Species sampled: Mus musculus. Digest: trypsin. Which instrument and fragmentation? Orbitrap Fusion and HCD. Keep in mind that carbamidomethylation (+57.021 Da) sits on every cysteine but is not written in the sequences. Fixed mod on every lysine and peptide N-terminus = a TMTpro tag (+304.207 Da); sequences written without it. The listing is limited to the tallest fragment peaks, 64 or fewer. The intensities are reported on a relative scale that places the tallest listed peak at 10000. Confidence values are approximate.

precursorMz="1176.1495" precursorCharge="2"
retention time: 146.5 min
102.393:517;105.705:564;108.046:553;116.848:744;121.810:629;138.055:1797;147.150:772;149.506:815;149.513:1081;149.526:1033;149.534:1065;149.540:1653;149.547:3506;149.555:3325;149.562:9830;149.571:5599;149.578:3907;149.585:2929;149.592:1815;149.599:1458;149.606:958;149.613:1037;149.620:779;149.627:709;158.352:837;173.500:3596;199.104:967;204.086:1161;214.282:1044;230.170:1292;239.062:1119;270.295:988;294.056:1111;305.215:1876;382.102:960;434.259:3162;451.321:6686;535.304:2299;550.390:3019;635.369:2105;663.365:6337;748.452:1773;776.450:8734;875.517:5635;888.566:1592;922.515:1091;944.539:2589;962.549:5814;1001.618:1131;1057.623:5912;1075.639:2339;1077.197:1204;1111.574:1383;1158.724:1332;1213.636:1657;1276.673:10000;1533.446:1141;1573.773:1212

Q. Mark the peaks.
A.
* 305.215 = whole tag
* 434.259 = b1
* 451.321 = y1
* 535.304 = b2
* 550.390 = y2
* 635.369 = a3
* 663.365 = b3
* 748.452 = a4
* 776.450 = b4
* 875.517 = b5
* 922.515 = y5
* 944.539 = b6-H2O
* 962.549 = b6
* 1057.623 = b7-H2O
* 1075.639 = b7
* 1276.673 = y8

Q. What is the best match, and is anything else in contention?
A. ETQIVSLPQEENEVK
Reliability: 0.99

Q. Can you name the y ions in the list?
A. y1, y2, y5 and y8.

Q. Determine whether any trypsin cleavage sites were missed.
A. It has none.

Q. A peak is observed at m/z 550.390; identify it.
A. m/z 550.390 represents y2, namely the last 2 residues (VK), charge 1+.